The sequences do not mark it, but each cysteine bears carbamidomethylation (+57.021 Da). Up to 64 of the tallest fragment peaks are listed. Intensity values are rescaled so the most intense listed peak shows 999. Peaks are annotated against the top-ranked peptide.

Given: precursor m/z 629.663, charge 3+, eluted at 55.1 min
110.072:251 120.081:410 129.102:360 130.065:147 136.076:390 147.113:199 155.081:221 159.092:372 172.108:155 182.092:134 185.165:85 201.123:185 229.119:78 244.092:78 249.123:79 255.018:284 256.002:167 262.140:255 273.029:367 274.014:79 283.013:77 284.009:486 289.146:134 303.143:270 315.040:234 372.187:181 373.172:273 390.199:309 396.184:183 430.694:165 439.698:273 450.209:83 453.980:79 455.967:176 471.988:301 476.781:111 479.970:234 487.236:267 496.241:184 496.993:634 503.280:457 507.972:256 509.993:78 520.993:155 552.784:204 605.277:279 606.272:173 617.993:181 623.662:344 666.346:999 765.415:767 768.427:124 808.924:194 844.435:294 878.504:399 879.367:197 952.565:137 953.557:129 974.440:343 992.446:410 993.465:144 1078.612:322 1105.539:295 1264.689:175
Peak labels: 147.11 y1+ | 262.14 y2+ | 390.20 y3+ | 503.28 y4+ | 666.35 y5+ | 765.42 y6+ | 878.50 y7+ | 1078.61 y9+ | 1264.69 y10+ | 808.92 y14++ | 844.44 y15++ | 129.10 y1-H2O+ | 372.19 y3-H2O+ | 373.17 y3-NH3+ | 182.09 b2-H2O+ | 605.28 b7-H2O+ | 606.27 b7-NH3+ | 303.14 b7-H2O++ | 396.18 b8-H2O++ | 879.37 b9-NH3+ | 439.70 b9-H2O++ | 992.45 b10-NH3+ | 496.24 b10-H2O++ | 1105.54 b11-NH3+ | 552.78 b11-H2O++ | 172.11 a2+ | 623.66 p-H2O+++ | 201.12 SL internal | 244.09 QD internal | 110.07 Imm-H | 136.08 Imm-Y | 159.09 Imm-W
Top candidate: QAAGGTHWSLLVYLQDK
Reliability: very strong, 99%
Theoretical neutral mass: 1885.9686 Da | Protein match: Sentrin-specific protease 8 (SENP8, Q96LD8) | Precursor neutral mass: 1885.967 Da | Order taken from the database: Q1-A2, G4-H7, S9-L10

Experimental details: Source organism: Homo sapiens. Peptides were fragmented with HCD.